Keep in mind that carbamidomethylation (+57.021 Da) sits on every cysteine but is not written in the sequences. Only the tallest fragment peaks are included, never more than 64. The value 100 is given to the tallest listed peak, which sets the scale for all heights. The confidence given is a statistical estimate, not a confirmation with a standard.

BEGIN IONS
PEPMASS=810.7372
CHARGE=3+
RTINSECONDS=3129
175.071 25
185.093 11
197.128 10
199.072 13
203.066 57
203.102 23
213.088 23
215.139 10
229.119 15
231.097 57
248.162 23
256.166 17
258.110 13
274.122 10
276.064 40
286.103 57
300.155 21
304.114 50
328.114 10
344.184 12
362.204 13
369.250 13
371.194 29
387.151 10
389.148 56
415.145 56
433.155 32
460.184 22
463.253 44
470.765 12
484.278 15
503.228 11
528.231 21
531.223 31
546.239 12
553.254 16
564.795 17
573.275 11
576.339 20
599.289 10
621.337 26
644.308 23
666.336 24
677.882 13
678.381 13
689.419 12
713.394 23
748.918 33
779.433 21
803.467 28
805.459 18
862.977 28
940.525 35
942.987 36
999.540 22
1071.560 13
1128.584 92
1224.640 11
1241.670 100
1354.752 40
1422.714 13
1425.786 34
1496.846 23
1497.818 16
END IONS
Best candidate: SDTELCDLAAILGMHNLITNTK, probability 0.99
PTMs: only the fixed ones
Molecular formula: C102H172N28O36S2
Calculated monoisotopic mass: 2429.1930 Da
Explained intensity: 85%
Bonds covered: 19 of 21
Taxon: Homo sapiens
Neutral mass: 2429.190 Da
Assignments: {"y11": 1241.67, "y10": 1128.58, "TE internal": 231.10, "b3-H2O": 286.10, "b2": 203.07, "LCD internal": 389.15, "b4-H2O": 415.15, "b3": 304.11, "y4": 463.25, "y12": 1354.75, "CD internal": 276.06, "y17++": 942.99, "y8": 940.53, "y13": 1425.79, "y14++": 748.92, "b4": 433.16, "DLAA internal": 371.19, "y16++": 862.98, "y7": 803.47, "y11++": 621.34, "a2": 175.07, "y13++": 713.39, "TE-CO internal": 203.10, "y2": 248.16, "TE-H2O internal": 213.09, "y14": 1496.85, "y18++": 999.54, "CDLA internal": 460.18, "DLA internal": 300.16, "b5-H2O": 528.23, "y5": 576.34, "y15++": 805.46, "LAA internal": 256.17, "y10++": 564.80, "DL internal": 229.12, "y3": 362.20, "y9": 1071.56, "y12++ M+1": 678.38, "y12++": 677.88, "LAAI internal": 369.25, "b5": 546.24, "TEL internal": 344.18, "y6": 689.42, "y8++": 470.77, "y11-NH3": 1224.64, "LC internal": 274.12, "IT-H2O internal": 197.13, "IT internal": 215.14}

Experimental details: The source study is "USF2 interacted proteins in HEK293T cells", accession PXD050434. Material from Homo sapiens was analysed. Digestion enzyme: trypsin. Instrument = Orbitrap Exploris 240; fragmentation = HCD.